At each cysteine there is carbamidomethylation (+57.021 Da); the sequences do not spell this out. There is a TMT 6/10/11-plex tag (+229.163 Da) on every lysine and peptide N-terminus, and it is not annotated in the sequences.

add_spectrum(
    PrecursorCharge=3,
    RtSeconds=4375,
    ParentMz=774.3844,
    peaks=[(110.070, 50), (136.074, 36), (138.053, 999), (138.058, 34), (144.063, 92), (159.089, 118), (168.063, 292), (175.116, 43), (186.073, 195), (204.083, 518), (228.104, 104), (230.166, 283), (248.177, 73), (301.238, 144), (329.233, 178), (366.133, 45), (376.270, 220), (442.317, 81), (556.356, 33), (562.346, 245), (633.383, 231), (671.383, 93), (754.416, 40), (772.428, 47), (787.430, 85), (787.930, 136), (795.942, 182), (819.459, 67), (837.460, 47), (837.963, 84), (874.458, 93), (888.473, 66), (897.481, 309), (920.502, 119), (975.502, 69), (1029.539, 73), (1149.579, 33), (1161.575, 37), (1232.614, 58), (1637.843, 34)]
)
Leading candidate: VINDTWAWK, glycosylated (about 730 Da of glycan, composition uncertain)
Match probability: 0.90
Measured neutral mass: 2320.131 Da
Assigned peaks:
376.270 → y1
562.346 → y2
633.383 → y3
819.459 → y4
920.502 → y5
1149.579 → y7
329.233 → b1
442.317 → b2
556.356 → b3
671.383 → b4
772.428 → b5
1029.539 → b7
754.416 → b5-H2O
301.238 → a1
138.053 → ox HexNAc fragment
144.063 → ox HexNAc fragment
168.063 → ox HexNAc-2H2O
186.073 → ox HexNAc-H2O
204.083 → ox HexNAc
366.133 → ox HexHexNAc
795.942 → Y0++
897.481 → Y1++
159.089 → W immonium
230.166 → whole tag

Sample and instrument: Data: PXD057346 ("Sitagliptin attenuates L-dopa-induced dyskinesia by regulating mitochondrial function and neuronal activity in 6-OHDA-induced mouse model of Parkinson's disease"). In terms of species, the sample is from Mus musculus. Conditions of this sample: run type: fraction series; material: striatum; mixed conditions: vehicle + L-dopa and sitagliptin + L-dopa; fraction: fraction 11. The protease here was trypsin. The instrument was Orbitrap Exploris 240, and the fragmentation method was HCD.